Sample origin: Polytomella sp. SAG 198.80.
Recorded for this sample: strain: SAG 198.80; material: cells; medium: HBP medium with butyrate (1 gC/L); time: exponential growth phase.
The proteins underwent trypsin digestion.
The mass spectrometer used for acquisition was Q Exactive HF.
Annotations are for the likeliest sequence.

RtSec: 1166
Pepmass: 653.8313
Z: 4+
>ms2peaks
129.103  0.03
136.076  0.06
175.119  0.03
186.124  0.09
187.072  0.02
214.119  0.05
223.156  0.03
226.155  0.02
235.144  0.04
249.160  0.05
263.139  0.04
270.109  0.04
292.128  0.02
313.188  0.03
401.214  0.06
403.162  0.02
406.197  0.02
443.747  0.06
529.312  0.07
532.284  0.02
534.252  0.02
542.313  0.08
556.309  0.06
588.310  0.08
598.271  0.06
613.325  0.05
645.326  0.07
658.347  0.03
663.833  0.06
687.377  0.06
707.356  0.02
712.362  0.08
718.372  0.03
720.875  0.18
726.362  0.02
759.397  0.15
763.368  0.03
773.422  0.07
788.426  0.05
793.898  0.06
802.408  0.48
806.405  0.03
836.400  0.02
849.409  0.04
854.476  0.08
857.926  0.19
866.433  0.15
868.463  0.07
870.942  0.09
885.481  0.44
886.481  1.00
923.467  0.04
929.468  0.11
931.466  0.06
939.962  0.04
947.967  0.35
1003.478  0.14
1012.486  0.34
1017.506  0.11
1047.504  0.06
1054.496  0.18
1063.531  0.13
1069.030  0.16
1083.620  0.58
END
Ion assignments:
y1 +R: 175.119
y3 +PE: 401.214
y4 +K: 529.312
y5 +E: 658.347
y6 +T: 759.397
y9 +PVK: 1083.620
y9++: 542.313
y12++ +NNE: 720.875
y13++ +Y: 802.408
y14++ +Q: 866.433
y15++ +Y: 947.967
y16++ +E: 1012.486
y17++ +I: 1069.030
b2 +NV: 214.119
b3 +V: 313.188
b6 +YIE: 718.372
y12-NH3++: 712.362
y13-NH3++: 793.898
y14-NH3++: 857.926
y16-H2O++: 1003.478
a2: 186.124
internal-KP: 226.155
internal-VY-CO: 235.144
internal-VY: 263.139
internal-YQ: 292.128
internal-YIE: 406.197
internal-IEYQ: 534.252
immonium Y: 136.076
Putative peptide: NVVYIEYQYNNEPVKTEKPER
Assignment confidence: 99%
Molecular formula: C117H178N30O38
Calculated mass: 2611.2918 Da
Precursor mass error: +1.6 ppm
Intensity explained: 51%
Bond coverage: 14 of 20
Observed mass: 2611.296 Da